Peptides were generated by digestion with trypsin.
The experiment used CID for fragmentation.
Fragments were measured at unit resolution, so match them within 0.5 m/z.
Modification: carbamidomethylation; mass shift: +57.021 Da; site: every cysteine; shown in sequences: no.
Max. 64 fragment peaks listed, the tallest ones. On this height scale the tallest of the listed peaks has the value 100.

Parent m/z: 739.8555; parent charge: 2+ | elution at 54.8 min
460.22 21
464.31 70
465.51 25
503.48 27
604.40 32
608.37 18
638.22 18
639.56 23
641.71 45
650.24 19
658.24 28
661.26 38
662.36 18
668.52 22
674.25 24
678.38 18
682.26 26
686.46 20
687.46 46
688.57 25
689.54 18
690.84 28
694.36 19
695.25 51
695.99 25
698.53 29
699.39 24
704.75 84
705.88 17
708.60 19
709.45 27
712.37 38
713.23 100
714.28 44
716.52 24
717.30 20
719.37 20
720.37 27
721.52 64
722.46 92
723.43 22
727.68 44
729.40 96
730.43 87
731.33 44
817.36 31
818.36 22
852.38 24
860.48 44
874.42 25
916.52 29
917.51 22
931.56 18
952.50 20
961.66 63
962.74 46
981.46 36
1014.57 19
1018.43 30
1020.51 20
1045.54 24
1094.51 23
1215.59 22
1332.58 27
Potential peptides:
  AEAILESM[Oxidation]EGGDIK - 99%
Modified residues: oxidation on M8
Elemental formula: C61H103N15O25S
Monoisotopic mass: 1477.6970 Da
Precursor mass error: -0.4 ppm
Cleavages seen: 6 of 13
Order taken from the database: E2-A3, S7-I13
Labelled peaks: 852.38 -> y8, 981.46 -> y9, 1094.51 -> y10, 604.40 -> y11²⁺, 704.75 -> y13²⁺, 1332.58 -> b13